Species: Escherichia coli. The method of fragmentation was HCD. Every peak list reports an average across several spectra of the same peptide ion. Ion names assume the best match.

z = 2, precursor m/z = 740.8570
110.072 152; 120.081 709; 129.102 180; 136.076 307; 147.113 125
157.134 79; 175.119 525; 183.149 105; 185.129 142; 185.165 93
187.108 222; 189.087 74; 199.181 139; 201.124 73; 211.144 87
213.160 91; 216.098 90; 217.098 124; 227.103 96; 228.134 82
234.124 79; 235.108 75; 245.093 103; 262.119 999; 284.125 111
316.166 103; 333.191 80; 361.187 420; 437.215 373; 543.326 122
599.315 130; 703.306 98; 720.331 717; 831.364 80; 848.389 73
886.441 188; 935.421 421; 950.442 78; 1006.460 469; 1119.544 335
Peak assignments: 175.119 (y1), 437.215 (y3), 720.331 (y6), 848.389 (y7), 935.421 (y8), 1006.460 (y9), 1119.544 (y10), 703.306 (y6-NH3), 831.364 (y7-NH3), 245.093 (b2-H2O), 235.108 (a2), 157.134 (LA-CO internal), 185.129 (LA internal), 185.165 (VL-CO internal), 213.160 (VL internal), 216.098 (SQ internal), 284.125 (PAD internal), 120.081 (Imm-F)
Candidate peptides:
1. FN(+0.98)VLASQPADFDR, probability 99%
PTMs: deamidation on N2
Monoisotopic mass: 1479.6994 Da
Explained intensity: 54%
Source protein: Ribose import binding protein RbsB (rbsB, P02925)
Position in protein: 179-191
Taxon: Escherichia coli
Residues whose order the peaks leave open: F1-V3, P8-D10, F11-D12